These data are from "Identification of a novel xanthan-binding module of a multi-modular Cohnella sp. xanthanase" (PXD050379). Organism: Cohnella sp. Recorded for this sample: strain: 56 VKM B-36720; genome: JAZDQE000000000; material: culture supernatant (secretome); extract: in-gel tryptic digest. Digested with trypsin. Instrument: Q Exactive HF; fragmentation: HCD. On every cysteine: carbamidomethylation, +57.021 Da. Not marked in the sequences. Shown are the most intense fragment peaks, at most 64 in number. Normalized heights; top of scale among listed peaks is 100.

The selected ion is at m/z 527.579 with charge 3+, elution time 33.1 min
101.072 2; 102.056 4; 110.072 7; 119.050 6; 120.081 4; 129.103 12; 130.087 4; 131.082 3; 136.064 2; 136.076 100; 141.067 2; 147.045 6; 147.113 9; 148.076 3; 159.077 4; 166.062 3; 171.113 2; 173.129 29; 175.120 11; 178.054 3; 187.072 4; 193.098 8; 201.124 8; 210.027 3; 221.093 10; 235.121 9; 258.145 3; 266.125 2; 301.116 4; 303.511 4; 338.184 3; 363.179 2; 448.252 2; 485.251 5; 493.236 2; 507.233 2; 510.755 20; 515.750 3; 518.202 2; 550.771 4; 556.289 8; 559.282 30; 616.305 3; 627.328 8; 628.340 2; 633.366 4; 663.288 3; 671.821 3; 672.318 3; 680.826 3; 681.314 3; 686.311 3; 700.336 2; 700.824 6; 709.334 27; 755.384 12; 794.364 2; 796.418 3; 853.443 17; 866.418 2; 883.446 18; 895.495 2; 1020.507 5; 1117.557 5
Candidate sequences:
1. YGENPHQQAAFYR (secure, 99%)
Mods: none
Molecular formula: C71H97N21O21
Backbone bonds with an ion: 12 of 12
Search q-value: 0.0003
Precursor neutral mass: 1579.715 Da
Order not fixed by the main ion series: none
Labelled peaks: Q immonium at 101.072, E immonium at 102.056, H immonium at 110.072, F immonium at 120.081, Y immonium at 136.076, internal GE-CO at 159.077, y1 at 175.120, internal GE at 187.072, a2 at 193.098, b2 at 221.093, internal PH at 235.121, internal HQ at 266.125, internal GEN at 301.116, y2 at 338.184, internal PHQ at 363.179, y3 at 485.251, y8^2 at 510.755, y9-NH3^2 at 550.771, y4 at 556.289, y9^2 at 559.282, y10^2 at 616.305, y5 at 627.328, y11-H2O^2 at 671.821, y11-NH3^2 at 672.318, y11^2 at 680.826, y12-H2O^2 at 700.336, y12-NH3^2 at 700.824, y12^2 at 709.334, y6 at 755.384, y7-NH3 at 866.418, y7 at 883.446, y8 at 1020.507, y9 at 1117.557